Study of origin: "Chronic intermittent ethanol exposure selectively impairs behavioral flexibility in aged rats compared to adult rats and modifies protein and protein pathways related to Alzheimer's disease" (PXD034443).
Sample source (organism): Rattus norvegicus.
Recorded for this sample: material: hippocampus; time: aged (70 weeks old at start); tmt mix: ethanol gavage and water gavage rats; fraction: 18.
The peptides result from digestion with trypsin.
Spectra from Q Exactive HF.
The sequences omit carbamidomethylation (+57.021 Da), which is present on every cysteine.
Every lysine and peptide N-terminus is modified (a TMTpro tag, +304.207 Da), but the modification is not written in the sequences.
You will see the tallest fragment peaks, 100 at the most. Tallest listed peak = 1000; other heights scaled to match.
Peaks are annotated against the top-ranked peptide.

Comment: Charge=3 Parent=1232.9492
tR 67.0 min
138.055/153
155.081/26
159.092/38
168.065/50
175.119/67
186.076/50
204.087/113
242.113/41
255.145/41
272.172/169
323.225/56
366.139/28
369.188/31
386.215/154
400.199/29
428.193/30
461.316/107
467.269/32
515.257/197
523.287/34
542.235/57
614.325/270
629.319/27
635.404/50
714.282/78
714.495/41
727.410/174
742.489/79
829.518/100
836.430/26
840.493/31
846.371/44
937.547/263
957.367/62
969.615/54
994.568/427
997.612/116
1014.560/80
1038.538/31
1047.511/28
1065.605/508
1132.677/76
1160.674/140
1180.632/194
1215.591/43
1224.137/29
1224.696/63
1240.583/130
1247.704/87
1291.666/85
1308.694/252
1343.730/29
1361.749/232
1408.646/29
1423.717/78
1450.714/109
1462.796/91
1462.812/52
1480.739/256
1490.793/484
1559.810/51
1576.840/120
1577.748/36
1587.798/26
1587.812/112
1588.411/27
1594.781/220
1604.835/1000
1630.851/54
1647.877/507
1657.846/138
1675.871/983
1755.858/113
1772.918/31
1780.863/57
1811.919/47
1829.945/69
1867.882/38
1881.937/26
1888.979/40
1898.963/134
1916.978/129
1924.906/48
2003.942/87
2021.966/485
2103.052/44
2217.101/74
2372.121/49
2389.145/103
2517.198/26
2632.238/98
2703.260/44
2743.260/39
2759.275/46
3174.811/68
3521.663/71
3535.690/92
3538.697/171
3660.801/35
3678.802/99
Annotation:
- y1, 175.119
- y2, 272.172
- y3, 386.215
- y4, 515.257
- y5, 614.325
- y6, 727.410
- y7, 840.493
- y8, 937.547
- y9, 994.568
- y10, 1065.605
- y11, 1180.632
- y12, 1308.694
- y13, 1423.717
- y14, 1480.739
- y15, 1594.781
- y16, 1780.863
- y17, 1867.882
- y18, 1924.906
- y19, 2021.966
- b1, 461.316
- b4, 742.489
- b5, 829.518
- b7, 997.612
- b8, 1160.674
- b9, 1247.704
- b10, 1361.749
- b11, 1490.793
- b12, 1604.835
- b13, 1675.871
- b14, 1772.918
- b15, 1829.945
- b16, 1916.978
- b17, 2103.052
- b18, 2217.101
- b20, 2389.145
- b21, 2517.198
- b22, 2632.238
- b23, 2703.260
- y2-NH3, 255.145
- y3-NH3, 369.188
- y12-NH3, 1291.666
- y15-NH3, 1577.748
- y19-H2O, 2003.942
- b10-H2O, 1343.730
- b12-NH3, 1587.812
- b13-H2O, 1657.846
- b16-H2O, 1898.963
- b20-NH3, 2372.121
- b24-NH3, 2743.260
- a4, 714.495
- a7, 969.615
- a8, 1132.677
- a11, 1462.796
- a12, 1576.840
- a13, 1647.877
- a16, 1888.979
- int(PG), 155.081
- int(PGS), 242.113
- int(PGSW), 428.193
- int(PGSWN), 542.235
- immonium W, 159.092
Plausible peptides:
1) RPAISPAYSNENAPGSWNGDQDAGPLLVENPR (prob. 99%)
Mods: only the fixed ones
Calculated monoisotopic mass: 3695.8253 Da
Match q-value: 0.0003
Source protein: Neuroligin-3 (Nlgn3, Q62889)
Protein positions: 671-702
Species: Rattus norvegicus
Precursor neutral mass: 3695.826 Da
Stretches of unproven order: P2-I4, P6-A7